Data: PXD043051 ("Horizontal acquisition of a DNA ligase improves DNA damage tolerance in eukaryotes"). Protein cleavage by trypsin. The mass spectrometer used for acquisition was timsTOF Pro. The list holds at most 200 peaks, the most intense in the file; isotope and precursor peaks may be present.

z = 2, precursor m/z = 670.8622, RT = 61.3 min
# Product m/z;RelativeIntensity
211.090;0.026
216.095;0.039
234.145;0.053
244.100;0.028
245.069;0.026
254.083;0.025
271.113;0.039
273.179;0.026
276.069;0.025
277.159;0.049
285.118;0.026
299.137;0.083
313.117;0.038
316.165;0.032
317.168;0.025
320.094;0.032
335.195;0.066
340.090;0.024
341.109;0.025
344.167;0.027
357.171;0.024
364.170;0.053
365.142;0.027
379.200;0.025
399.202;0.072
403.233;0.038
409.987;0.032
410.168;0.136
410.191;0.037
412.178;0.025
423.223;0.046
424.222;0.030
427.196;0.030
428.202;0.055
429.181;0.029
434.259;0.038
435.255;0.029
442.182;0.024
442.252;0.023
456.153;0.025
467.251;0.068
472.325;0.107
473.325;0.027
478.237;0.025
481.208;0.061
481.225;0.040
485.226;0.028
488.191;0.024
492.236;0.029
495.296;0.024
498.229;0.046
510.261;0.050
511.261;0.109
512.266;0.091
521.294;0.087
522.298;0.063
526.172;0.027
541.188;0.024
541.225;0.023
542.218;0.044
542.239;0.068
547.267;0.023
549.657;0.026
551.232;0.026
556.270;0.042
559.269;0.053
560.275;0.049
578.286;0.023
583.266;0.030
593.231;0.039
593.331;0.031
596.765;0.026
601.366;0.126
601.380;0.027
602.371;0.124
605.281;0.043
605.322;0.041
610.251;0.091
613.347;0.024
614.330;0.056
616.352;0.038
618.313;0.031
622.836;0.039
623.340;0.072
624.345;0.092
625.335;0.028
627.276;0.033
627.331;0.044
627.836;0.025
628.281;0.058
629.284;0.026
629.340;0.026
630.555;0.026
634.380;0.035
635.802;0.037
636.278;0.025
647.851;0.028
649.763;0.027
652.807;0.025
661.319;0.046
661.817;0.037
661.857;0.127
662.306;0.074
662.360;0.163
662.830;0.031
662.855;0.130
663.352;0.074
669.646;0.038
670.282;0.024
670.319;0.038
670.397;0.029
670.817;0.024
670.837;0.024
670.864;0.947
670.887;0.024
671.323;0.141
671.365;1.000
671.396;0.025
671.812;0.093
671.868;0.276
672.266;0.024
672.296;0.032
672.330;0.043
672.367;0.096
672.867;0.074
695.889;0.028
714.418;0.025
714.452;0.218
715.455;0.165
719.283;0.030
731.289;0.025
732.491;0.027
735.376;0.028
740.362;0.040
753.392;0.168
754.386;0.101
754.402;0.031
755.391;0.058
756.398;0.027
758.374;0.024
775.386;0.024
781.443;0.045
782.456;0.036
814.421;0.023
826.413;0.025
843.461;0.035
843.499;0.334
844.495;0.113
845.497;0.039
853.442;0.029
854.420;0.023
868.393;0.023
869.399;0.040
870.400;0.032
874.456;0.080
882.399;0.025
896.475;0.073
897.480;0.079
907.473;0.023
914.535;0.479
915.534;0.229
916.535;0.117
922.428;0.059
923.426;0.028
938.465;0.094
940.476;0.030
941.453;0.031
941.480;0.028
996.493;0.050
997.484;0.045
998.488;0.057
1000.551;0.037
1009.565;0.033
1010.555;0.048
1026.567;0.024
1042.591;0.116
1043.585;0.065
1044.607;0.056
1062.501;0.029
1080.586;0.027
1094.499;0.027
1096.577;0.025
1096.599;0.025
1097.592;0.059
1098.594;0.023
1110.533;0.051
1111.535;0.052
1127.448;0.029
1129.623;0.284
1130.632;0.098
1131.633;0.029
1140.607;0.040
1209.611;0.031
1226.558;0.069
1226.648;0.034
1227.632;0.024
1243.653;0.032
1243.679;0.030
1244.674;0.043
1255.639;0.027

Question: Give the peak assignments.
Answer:
671.365: precursor^2 isotope
670.864: precursor^2
914.535: y8
843.499: y7
1129.623: y10
671.868: precursor^2 2nd isotope
915.534: y8 isotope
714.452: y6
715.455: y6 isotope
662.360: precursor-NH3^2
410.168: b4-NH3
661.857: precursor-H2O^2
601.366: y5
916.535: y8 2nd isotope
1042.591: y9
844.495: y7 isotope
472.325: y4
1130.632: y10 isotope
610.251: b6-NH3
299.137: b3
399.202: a4
481.208: b5-NH3
498.229: b5
740.362: b7
869.399: b8
845.497: y7 2nd isotope
1226.648: y11-NH3
627.276: b6
1243.653: y11
870.400: b8 isotope
427.196: b4
1131.633: y10 2nd isotope
473.325: y4 isotope

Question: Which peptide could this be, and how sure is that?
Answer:
#1 PNSQAELELALR	very strong

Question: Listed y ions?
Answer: y4, y5, y6, y7, y8, y9, y10 and y11.